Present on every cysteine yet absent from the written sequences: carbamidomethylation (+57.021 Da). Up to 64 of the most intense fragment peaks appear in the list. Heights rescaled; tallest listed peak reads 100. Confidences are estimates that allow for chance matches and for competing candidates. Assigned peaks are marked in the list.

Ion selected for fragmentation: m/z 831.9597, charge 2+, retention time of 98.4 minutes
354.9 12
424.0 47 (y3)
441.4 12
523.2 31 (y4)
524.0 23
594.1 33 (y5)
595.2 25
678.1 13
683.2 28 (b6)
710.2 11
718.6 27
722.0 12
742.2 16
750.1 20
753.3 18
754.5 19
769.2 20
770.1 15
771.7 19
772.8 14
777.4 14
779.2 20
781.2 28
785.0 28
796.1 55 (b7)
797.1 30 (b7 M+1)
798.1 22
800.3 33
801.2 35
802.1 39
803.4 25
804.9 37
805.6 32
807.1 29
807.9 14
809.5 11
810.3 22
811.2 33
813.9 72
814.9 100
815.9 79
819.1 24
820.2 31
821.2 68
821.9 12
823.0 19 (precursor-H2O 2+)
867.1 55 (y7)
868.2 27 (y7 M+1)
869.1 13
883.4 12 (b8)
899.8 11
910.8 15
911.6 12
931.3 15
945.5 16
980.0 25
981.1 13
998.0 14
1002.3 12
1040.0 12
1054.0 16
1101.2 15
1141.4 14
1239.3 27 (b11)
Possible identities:
1) LILDDLLSWAVNYK (95%)
Elemental formula: C79H123N17O22; Calculated mass: 1661.9029 Da; Precursor error: +1.2 ppm; Bond coverage: 6 of 13; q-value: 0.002; Precursor neutral mass: 1661.905 Da

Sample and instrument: The enzyme used for digestion was trypsin. Fragmentation by CID. Fragment tolerance: 0.5 m/z.